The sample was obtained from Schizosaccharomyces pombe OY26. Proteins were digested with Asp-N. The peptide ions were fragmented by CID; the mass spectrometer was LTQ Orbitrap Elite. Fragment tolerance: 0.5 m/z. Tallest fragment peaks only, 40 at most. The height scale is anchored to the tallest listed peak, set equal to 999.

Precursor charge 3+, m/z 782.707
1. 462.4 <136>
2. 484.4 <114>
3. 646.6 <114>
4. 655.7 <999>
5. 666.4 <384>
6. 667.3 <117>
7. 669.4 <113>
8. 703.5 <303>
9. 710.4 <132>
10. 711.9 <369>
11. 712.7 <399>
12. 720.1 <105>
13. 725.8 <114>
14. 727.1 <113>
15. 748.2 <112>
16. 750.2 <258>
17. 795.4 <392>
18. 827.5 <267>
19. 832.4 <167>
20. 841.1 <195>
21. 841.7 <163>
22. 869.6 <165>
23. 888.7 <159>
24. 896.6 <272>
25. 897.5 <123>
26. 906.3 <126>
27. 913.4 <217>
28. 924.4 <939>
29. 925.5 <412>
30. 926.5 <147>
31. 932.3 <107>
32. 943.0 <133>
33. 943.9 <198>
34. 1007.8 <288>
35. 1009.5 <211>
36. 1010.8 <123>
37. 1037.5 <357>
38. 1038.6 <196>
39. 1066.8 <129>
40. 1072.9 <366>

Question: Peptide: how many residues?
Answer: A total of 21 residues.

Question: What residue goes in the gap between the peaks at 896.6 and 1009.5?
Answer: The spacing of 112.9 matches leucine or isoleucine (L/I), whose residue mass is 113.1.

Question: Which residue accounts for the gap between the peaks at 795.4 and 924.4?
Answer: The separation is 129.0, consistent with glutamate (E) at residue mass 129.0.

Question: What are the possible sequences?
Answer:
#1 DVRLPEGELGNEIEEGFEEGK (confidence 0.99)

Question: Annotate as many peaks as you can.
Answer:
* 462.4 = y4
* 484.4 = b4
* 655.7 = b12++
* 666.4 = y6
* 667.3 = y6 13C
* 669.4 = y12++
* 710.4 = b6
* 711.9 = b13++
* 725.8 = y13++
* 795.4 = y7
* 841.1 = b15++
* 869.6 = b16++
* 896.6 = b8
* 897.5 = b8 13C
* 924.4 = y8
* 925.5 = y8 13C
* 932.3 = y17++
* 943.0 = b17++
* 1007.8 = b18++
* 1009.5 = b9
* 1037.5 = y9
* 1038.6 = y9 13C
* 1066.8 = y19++